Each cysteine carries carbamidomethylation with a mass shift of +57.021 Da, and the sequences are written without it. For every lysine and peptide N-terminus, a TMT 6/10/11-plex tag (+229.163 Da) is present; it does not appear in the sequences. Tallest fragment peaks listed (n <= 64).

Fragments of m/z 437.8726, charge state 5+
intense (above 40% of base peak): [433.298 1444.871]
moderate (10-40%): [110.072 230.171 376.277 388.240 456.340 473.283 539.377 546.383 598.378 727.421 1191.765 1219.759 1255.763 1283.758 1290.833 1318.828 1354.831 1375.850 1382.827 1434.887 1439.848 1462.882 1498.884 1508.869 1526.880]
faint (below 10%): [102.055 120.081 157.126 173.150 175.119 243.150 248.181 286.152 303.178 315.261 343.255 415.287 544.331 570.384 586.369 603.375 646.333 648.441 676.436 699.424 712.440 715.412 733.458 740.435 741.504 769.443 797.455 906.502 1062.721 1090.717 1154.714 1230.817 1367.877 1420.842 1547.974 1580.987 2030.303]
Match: LLM(+15.99)HGKEVGSIIGK, probability 99%
Mods: oxidation on M3 | Formula: C90[13C]12H176N21[15N]3O25S | Calculated mass: 2184.3273 Da | Error: -0.3 ppm | Matched intensity: 66% | Cleavages seen: 13 of 13 | Order not fixed by the main ion series: none
Peaks accounted for: [(102.055, "immonium E"), (110.072, "immonium H"), (230.171, "cleaved tag"), (315.261, "a1"), (343.255, "b1"), (376.277, "y1"), (415.287, "y2-H2O"), (433.298, "y2"), (456.340, "b2"), (539.377, "b3-CH4SO"), (544.331, "GKE internal"), (546.383, "y3"), (603.375, "b3"), (676.436, "b4-CH4SO"), (712.440, "a4"), (733.458, "b5-CH4SO"), (740.435, "b4"), (797.455, "b5"), (1090.717, "b6-CH4SO"), (1154.714, "b6"), (1219.759, "b7-CH4SO"), (1255.763, "a7"), (1283.758, "b7"), (1318.828, "b8-CH4SO"), (1354.831, "a8"), (1375.850, "b9-CH4SO"), (1382.827, "b8"), (1439.848, "b9"), (1462.882, "b10-CH4SO"), (1498.884, "a10"), (1508.869, "b10-H2O"), (1526.880, "b10")]

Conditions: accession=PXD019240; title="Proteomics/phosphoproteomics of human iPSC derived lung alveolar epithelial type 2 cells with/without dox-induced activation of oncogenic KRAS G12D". This one is from Homo sapiens. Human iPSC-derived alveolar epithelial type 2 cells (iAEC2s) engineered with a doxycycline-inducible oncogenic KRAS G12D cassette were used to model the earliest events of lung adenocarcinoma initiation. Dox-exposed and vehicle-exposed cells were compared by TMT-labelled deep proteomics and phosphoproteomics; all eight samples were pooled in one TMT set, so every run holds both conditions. The sample: strain: iPSC line with NKX2-1 GFP and SFTPC tdTomato reporters; material: iPSC-derived alveolar epithelial type 2 cells; genotype: doxycycline-inducible KRAS G12D in AAVS1; extract: whole proteome; tmt mix: doxycycline vs vehicle. The protein sample was treated with trypsin for digestion. Spectra from Q Exactive HF-X. Peaks come from MaxQuant's processed lists, in which most multiply charged fragments are given as 1+.